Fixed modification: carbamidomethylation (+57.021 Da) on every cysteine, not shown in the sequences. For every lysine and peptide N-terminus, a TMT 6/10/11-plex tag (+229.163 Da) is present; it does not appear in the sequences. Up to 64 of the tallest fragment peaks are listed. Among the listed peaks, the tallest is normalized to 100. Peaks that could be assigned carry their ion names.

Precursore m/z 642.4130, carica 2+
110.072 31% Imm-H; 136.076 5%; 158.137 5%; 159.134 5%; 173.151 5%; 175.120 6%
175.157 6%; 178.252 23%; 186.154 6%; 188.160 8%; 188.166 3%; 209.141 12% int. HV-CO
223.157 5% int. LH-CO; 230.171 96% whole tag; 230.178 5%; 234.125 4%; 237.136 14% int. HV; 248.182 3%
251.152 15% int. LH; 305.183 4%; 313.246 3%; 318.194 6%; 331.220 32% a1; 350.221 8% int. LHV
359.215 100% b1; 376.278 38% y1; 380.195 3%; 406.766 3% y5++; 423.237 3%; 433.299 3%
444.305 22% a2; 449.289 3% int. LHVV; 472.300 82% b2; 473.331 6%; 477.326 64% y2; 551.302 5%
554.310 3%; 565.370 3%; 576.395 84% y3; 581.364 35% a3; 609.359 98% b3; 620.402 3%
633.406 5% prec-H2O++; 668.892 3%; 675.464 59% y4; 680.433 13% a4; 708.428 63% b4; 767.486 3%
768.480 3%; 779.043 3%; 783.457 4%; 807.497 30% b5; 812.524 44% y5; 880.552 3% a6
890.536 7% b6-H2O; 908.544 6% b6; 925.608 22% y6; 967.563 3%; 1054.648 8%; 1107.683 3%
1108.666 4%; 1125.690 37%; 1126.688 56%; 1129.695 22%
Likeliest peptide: ELHVVTK, probability 99%
Mass error: +7.8 ppm
Explained intensity: 78%
Backbone bonds with an ion: 6 of 6
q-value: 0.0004
Source protein: Serine acetyltransferase (Dhaf_0397, B8G1U1)
Order not fixed by the main ion series: none

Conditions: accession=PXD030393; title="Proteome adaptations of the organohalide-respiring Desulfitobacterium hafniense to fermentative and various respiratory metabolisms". Source species: Desulfitobacterium hafniense DCB-2. Experimental condition: strain: DCB-2; material: cells; extract: OFF-Gel peptide fraction; fraction: 09. Cleavage enzyme: trypsin. How were the spectra acquired? On Orbitrap Fusion Lumos, using HCD.